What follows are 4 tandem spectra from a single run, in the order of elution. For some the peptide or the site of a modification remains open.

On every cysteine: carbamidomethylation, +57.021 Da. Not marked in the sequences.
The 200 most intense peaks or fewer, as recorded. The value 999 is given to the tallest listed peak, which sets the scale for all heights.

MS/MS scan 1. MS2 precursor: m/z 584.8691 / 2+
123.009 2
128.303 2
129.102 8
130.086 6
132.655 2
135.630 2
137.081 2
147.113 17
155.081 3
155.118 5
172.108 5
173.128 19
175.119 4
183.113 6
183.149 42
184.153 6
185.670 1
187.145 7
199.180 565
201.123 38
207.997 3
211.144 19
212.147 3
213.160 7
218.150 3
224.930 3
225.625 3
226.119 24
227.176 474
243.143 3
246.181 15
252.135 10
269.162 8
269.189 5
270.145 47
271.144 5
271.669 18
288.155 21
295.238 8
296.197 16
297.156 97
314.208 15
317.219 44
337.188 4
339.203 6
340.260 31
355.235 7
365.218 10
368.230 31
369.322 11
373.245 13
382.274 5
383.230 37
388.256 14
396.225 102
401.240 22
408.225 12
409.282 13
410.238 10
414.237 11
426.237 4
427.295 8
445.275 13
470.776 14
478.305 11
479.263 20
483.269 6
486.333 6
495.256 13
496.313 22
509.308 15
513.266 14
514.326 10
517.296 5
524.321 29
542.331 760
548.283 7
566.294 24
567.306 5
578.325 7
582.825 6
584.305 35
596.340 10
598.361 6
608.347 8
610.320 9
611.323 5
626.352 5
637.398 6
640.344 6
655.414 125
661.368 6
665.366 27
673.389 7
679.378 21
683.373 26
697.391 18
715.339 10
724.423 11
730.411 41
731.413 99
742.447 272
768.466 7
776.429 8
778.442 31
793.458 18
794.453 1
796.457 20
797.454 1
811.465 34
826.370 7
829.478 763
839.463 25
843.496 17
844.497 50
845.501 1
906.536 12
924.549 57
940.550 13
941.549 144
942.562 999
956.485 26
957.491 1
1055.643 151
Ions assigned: 147.11: y(1); 246.18: y(2); 317.22: y(3); 388.26: y(4); 445.28: y(5); 542.33: y(6); 271.67: y(6)^2+; 655.41: y(7); 742.45: y(8); 829.48: y(9); 942.56: y(10); 1055.64: y(11); 227.18: b(2); 340.26: b(3); 427.30: b(4); 514.33: b(5); 129.10: y(1)-H2O; 130.09: y(1)-NH3; 811.47: y(9)-H2O; 924.55: y(10)-H2O; 409.28: b(4)-H2O; 496.31: b(5)-H2O; 199.18: a(2); 155.08: internal PG; 173.13: internal LS-CO; 183.11: internal LS-H2O; 183.15: internal LP-CO; 201.12: internal LS; 211.14: internal LP; 226.12: internal PGA; 270.15: internal LSS-H2O; 288.16: internal LSS; 296.20: internal LLS-H2O; 297.16: internal PGAA; 314.21: internal LLS; 339.20: internal LPGA; 396.23: internal PGAAV; 401.24: internal LLSS; 184.15: internal LP-CO isotope; 212.15: internal LP isotope
Putative IDs:
1. ILLSSLPGAAVK | 99%
Modified residues: none; Precursor mass error: +0.8 ppm; Explained intensity: 81%; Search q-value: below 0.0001; Protein's organism: Staphylococcus aureus
Looks chimeric with: IIPLGGVGEIAK [z=2] - 218.15: y(2); 517.30: y(5); 673.39: y(7); 730.41: y(8); 843.50: y(9); 940.55: y(10)

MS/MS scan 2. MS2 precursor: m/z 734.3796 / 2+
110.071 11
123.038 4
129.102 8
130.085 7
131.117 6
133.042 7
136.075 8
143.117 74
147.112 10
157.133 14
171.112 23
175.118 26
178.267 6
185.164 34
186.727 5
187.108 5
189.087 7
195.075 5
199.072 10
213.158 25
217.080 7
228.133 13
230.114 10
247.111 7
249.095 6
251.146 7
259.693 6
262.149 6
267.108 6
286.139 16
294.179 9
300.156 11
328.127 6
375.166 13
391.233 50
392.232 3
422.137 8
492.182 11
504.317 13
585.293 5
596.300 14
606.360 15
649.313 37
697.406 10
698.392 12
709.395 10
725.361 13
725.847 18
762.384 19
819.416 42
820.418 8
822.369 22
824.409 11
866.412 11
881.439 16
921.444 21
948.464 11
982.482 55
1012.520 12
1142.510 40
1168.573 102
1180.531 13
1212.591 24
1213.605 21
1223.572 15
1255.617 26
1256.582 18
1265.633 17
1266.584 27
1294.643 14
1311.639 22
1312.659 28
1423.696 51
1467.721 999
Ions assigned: 147.11: y(1); 596.30: y(6); 709.40: y(7); 824.41: y(8); 881.44: y(9); 982.48: y(10); 1142.51: y(11); 1255.62: y(12); 213.16: b(2); 129.10: y(1)-H2O; 130.09: y(1)-NH3; 185.16: a(2); 725.36: precursor-H2O^2+; 133.04: immonium C(cam)
Putative IDs:
1. VILCTGDIGFSASK | 90%
Modified residues: only the fixed ones; Precursor mass error: +0.5 ppm; Explained intensity: 12%; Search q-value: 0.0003; Protein's organism: Staphylococcus aureus

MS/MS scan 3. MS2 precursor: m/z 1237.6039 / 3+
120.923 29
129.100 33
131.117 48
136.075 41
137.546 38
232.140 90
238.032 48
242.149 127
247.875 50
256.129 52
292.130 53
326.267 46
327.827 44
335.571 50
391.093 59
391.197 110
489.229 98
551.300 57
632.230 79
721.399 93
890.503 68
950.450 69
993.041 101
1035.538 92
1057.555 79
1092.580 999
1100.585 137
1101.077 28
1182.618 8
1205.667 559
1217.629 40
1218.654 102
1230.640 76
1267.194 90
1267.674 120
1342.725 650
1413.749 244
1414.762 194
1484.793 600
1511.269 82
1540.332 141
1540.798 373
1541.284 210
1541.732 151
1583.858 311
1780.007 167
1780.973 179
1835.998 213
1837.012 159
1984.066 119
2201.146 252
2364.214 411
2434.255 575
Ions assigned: 232.14: y(2); 551.30: y(5); 721.40: y(7); 1035.54: y(11); 1092.58: y(12); 1205.67: y(13); 1342.73: y(14); 1413.75: y(15); 1484.79: y(16); 1583.86: y(17); 1780.01: y(19); 890.50: y(19)^2+; 1984.07: y(21); 1100.59: y(23)^2+; 2434.26: y(25); 1217.63: y(25)^2+; 242.15: b(2); 632.23: b(5); 256.13: internal PSA; 292.13: internal YQ; 391.09: internal DDC; 391.20: internal YQV; 136.08: immonium Y; 1101.08: y(23)^2+ isotope; 1414.76: y(15) isotope
Putative IDs:
1. LQDDCPSAYQVAYSEFGPVVAAHLGSGGLGLGYVGR | 80%
2. LQEDCPSGYQVAYSEFGPVVAAHLGSGGLGLGYVGR | 10%

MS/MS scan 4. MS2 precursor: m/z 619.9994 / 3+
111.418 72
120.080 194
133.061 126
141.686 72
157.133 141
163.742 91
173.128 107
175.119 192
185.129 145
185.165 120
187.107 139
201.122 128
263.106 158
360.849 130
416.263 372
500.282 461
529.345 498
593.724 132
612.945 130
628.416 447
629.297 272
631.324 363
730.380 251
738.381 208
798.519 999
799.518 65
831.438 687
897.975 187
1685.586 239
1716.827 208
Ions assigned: 175.12: y(1); 500.28: y(4); 631.32: y(5); 831.44: y(7); 185.13: b(2); 157.13: a(2)
Putative IDs:
1. ALLDLCDLITVMPVER | 90%
Modified residues: only the fixed ones; Precursor mass error: +1.3 ppm; Explained intensity: 27%; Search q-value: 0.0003; Protein's organism: Staphylococcus aureus

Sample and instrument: Sampled organism(s): Staphylococcus aureus. The digesting enzyme was trypsin. The peptides were measured on Orbitrap Fusion Lumos.